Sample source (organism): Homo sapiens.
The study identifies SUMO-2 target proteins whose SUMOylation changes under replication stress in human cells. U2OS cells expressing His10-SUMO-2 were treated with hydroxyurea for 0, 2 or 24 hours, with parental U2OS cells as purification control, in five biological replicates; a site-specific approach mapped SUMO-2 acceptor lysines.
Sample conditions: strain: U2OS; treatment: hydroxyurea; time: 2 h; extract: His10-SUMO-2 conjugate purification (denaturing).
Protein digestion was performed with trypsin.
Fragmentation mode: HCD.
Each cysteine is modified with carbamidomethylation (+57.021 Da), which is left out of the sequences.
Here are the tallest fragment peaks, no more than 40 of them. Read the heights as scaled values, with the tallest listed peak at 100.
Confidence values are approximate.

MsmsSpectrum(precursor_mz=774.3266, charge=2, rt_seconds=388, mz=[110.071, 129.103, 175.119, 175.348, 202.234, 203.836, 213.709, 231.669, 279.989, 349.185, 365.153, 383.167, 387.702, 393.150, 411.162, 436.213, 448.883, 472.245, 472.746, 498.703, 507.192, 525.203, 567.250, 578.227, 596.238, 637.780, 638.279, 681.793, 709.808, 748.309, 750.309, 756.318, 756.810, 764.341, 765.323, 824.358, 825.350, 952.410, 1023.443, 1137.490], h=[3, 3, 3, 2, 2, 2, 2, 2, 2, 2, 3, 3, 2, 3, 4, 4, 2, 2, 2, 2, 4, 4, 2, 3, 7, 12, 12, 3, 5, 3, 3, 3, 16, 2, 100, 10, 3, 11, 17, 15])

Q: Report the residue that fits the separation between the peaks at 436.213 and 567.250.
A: The residue matching the gap of 131.037 is methionine (M), residue mass 131.040.

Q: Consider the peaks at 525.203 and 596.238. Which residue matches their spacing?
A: The step is 71.035; alanine (A) has residue mass 71.037 and matches it.

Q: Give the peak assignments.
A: 175.12 y1, 349.19 y3, 436.21 y4, 567.25 y5, 824.36 y7, 952.41 y8, 1023.44 y9, 1137.49 y10, 637.78 y11²⁺, 709.81 y13²⁺, 411.16 b4, 525.20 b5, 596.24 b6, 393.15 b4-H2O, 507.19 b5-H2O, 578.23 b6-H2O, 383.17 a4, 765.32 prec-H2O²⁺, 110.07 H immonium, 638.28 y11²⁺ 13C

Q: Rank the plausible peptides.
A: {"EGSHNAQEQMSSSR": "99%"}